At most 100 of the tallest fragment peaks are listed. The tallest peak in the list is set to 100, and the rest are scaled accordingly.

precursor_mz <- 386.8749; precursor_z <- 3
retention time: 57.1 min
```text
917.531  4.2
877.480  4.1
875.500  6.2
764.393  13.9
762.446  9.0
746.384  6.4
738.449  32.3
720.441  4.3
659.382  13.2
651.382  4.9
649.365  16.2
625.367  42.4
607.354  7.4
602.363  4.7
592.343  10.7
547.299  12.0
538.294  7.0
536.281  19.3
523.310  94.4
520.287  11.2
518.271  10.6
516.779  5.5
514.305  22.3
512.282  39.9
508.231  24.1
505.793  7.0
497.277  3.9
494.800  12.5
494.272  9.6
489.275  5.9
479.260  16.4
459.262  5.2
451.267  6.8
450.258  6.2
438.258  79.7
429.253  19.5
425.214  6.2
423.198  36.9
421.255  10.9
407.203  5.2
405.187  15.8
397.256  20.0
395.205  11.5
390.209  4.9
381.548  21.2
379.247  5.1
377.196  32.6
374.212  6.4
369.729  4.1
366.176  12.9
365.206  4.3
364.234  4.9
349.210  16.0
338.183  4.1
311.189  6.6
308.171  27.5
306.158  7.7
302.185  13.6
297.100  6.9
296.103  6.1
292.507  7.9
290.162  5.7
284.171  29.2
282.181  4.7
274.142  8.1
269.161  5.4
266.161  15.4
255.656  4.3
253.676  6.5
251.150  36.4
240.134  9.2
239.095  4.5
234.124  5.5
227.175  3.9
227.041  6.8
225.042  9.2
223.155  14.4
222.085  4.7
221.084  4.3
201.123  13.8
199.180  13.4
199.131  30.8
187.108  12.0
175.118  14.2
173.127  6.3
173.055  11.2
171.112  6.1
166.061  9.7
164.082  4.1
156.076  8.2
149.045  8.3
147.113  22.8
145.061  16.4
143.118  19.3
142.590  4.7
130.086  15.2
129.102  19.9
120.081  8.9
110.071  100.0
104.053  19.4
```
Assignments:
- 110.07: immonium H
- 377.20: y3
- 508.23: y4
- 104.05: immonium M
- 175.12: y1
- 201.12: b2
- 520.29: b5-H2O
- 306.16: y2
- 538.29: b5
- 173.13: a2
- 425.21: b4
- 407.20: b4-H2O
- 651.38: b6
- 338.18: b3
Ranking:
  TVHSLLMAMR | 0.99
PTMs: none | Elemental formula: C49H87N15O13S2 | Calculated mass: 1157.6049 Da | Cleavages seen: 8 of 9 | Observed mass: 1157.603 Da | Order not shown by the fragments: T1-V2
Likely interfering peptide: DGHLILLHDK (3+, m/z 387.55): y1 147.11, b2 173.06, b4 423.20, y4 512.28, b5 536.28, y5 625.37, b6 649.37, y6 738.45, b7 762.45

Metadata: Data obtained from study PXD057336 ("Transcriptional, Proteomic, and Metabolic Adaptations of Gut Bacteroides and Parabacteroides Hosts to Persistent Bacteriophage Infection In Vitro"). The enzyme used for digestion was trypsin. Tandem mass spectra were obtained on Orbitrap Exploris 480 by means of HCD fragmentation.